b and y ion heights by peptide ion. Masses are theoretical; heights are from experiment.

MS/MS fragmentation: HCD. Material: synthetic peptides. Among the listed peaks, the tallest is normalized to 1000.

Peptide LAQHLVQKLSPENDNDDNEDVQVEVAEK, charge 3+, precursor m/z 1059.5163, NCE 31
```
(147.113, 177) (y1)
(185.128, 118) (b2)
(276.155, 177) (y2)
(313.187, 118) (b3)
(347.193, 824) (y3)
(446.261, 824) (y4)
(450.246, 412) (b4)
(563.330, 882) (b5)
(575.304, 1000) (y5)
(662.398, 706) (b6)
(674.372, 588) (y6)
(729.907, 118) (b13²⁺)
(787.420, 118) (b14²⁺)
(790.457, 412) (b7)
(802.430, 529) (y7)
(901.499, 353) (y8)
(918.552, 177) (b8)
(1016.526, 529) (y9)
(1029.940, 588) (y18²⁺)
(1031.636, 353) (b9)
(1073.456, 118) (y19²⁺)
(1118.668, 706) (b10)
(1138.525, 353) (b20²⁺)
(1145.568, 177) (y10)
(1252.088, 177) (b22²⁺)
(1259.611, 294) (y11)
(1307.609, 118) (y23²⁺)
(1374.638, 294) (y12)
(1603.708, 177) (y14)
```

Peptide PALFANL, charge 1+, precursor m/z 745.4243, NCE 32
```
(169.097, 860) (b2)
(246.145, 170) (y2)
(282.181, 1000) (b3)
(317.182, 70) (y3)
(429.250, 370) (b4)
(464.250, 80) (y4)
(500.287, 300) (b5)
(614.330, 70) (b6)
```

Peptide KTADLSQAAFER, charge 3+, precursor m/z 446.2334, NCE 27
```
(175.119, 170) (y1)
(226.119, 60) (y3²⁺)
(261.637, 40) (y4²⁺)
(297.156, 20) (y5²⁺)
(301.187, 20) (b3)
(304.162, 160) (y2)
(308.669, 60) (b6²⁺)
(408.217, 40) (b8²⁺)
(416.214, 270) (b4)
(451.230, 660) (y3)
(522.267, 900) (y4)
(529.298, 440) (b5)
(593.304, 1000) (y5)
(616.330, 170) (b6)
(721.363, 150) (y6)
(744.389, 300) (b7)
(815.426, 110) (b8)
(886.463, 20) (b9)
```

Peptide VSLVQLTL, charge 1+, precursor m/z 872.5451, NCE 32
```
(187.108, 192) (b2)
(233.150, 269) (y2)
(300.192, 1000) (b3)
(346.234, 96) (y3)
(399.260, 654) (b4)
(474.292, 212) (y4)
(527.319, 442) (b5)
(640.403, 192) (b6)
(741.451, 77) (b7)
```

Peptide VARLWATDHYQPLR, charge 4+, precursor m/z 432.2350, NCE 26
```
(171.113, 20) (b2)
(175.119, 50) (y1)
(313.692, 40) (b5²⁺)
(327.214, 20) (b3)
(349.211, 20) (b6²⁺)
(385.256, 160) (y3)
(407.222, 100) (y6²⁺)
(440.298, 30) (b4)
(464.735, 50) (y7²⁺)
(513.314, 100) (y4)
(515.259, 150) (y8²⁺)
(519.276, 120) (y12³⁺)
(525.778, 20) (b9²⁺)
(542.955, 1000) (y13³⁺)
(550.778, 230) (y9²⁺)
(626.377, 40) (b5)
(643.817, 20) (y10²⁺)
(676.378, 140) (y5)
(813.437, 20) (y6)
(913.489, 20) (b8)
```

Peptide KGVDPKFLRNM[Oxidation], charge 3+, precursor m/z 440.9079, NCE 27
```
(166.053, 10) (y1)
(285.192, 20) (b3)
(400.219, 620) (b4)
(412.726, 90) (y6²⁺)
(436.197, 30) (y3)
(461.252, 1000) (y7²⁺)
(549.281, 70) (y4)
(596.811, 50) (y10²⁺)
(696.350, 270) (y5)
(824.445, 40) (y6)
```

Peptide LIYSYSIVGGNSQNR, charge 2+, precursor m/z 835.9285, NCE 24
```
(175.119, 20) (y1)
(227.175, 190) (b2)
(289.162, 40) (y2)
(390.239, 90) (b3)
(417.220, 30) (y3)
(477.271, 90) (b4)
(504.252, 80) (y4)
(597.797, 20) (y11²⁺)
(618.295, 50) (y5)
(640.334, 50) (b5)
(675.317, 240) (y6)
(722.844, 160) (y13²⁺)
(727.366, 100) (b6)
(732.338, 1000) (y7)
(831.407, 820) (y8)
(840.450, 50) (b7)
(939.519, 70) (b8)
(944.491, 190) (y9)
(996.540, 20) (b9)
(1031.523, 430) (y10)
(1194.586, 130) (y11)
(1281.618, 140) (y12)
(1444.682, 100) (y13)
```

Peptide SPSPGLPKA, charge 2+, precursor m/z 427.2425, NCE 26
```
(185.092, 700) (b2)
(218.150, 60) (y2)
(272.124, 280) (b3)
(291.684, 370) (y6²⁺)
(315.203, 600) (y3)
(335.200, 230) (y7²⁺)
(382.719, 20) (b8²⁺)
(383.727, 510) (y8²⁺)
(426.198, 20) (b5)
(428.287, 60) (y4)
(485.308, 180) (y5)
(539.282, 160) (b6)
(582.361, 1000) (y6)
(636.335, 30) (b7)
(669.393, 680) (y7)
(766.446, 50) (y8)
```

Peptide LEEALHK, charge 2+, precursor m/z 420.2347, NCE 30
```
(147.113, 130) (y1)
(243.134, 490) (b2)
(284.172, 520) (y2)
(363.693, 30) (y6²⁺)
(372.177, 40) (b3)
(397.256, 130) (y3)
(443.214, 40) (b4)
(468.293, 220) (y4)
(597.336, 1000) (y5)
(693.357, 20) (b6)
(726.378, 750) (y6)
```

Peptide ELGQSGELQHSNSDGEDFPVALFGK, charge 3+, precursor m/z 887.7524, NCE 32
```
(147.113, 220) (y1)
(204.134, 460) (y2)
(243.134, 340) (b2)
(268.166, 370) (y5²⁺)
(300.155, 60) (b3)
(351.203, 870) (y3)
(366.226, 210) (y7²⁺)
(428.214, 50) (b4)
(439.760, 30) (y8²⁺)
(464.287, 470) (y4)
(535.324, 600) (y5)
(634.392, 110) (y6)
(731.445, 1000) (y7)
(860.402, 170) (y16²⁺)
(878.513, 330) (y8)
(892.372, 20) (b17²⁺)
(924.432, 70) (y17²⁺)
(942.453, 30) (b9)
(980.974, 60) (y18²⁺)
(993.540, 300) (y9)
(1045.495, 350) (y19²⁺)
(1074.006, 140) (y20²⁺)
(1117.522, 270) (y21²⁺)
(1122.583, 30) (y10)
(1179.604, 200) (y11)
(1210.062, 230) (y23²⁺)
(1294.631, 70) (y12)
(1381.663, 90) (y13)
(1495.706, 60) (y14)
(1582.738, 70) (y15)
(1719.797, 40) (y16)
```

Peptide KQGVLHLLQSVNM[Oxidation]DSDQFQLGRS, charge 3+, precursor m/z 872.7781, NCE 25
```
(262.151, 154) (y2)
(319.172, 1000) (y3)
(332.200, 154) (b6²⁺)
(388.742, 154) (b7²⁺)
(413.251, 77) (b4)
(432.257, 692) (y4)
(445.285, 154) (b8²⁺)
(509.314, 461) (b9²⁺)
(526.335, 154) (b5)
(552.830, 385) (b10²⁺)
(560.315, 461) (y5)
(602.364, 461) (b11²⁺)
(659.385, 308) (b12²⁺)
(663.394, 231) (b6)
(707.383, 308) (y6)
(732.903, 231) (b13²⁺)
(776.478, 231) (b7)
(790.417, 231) (b14²⁺)
(835.442, 308) (y7)
(864.386, 231) (y15²⁺)
(889.562, 308) (b8)
(891.446, 154) (b16²⁺)
(950.469, 231) (y8)
(955.475, 154) (b17²⁺)
(1017.620, 154) (b9)
(1029.010, 77) (b18²⁺)
(1037.501, 308) (y9)
(1046.000, 77) (y18²⁺)
(1093.039, 154) (b19²⁺)
(1152.528, 231) (y10)
(1180.587, 77) (y21²⁺)
(1203.721, 77) (b11)
(1413.606, 154) (y12)
```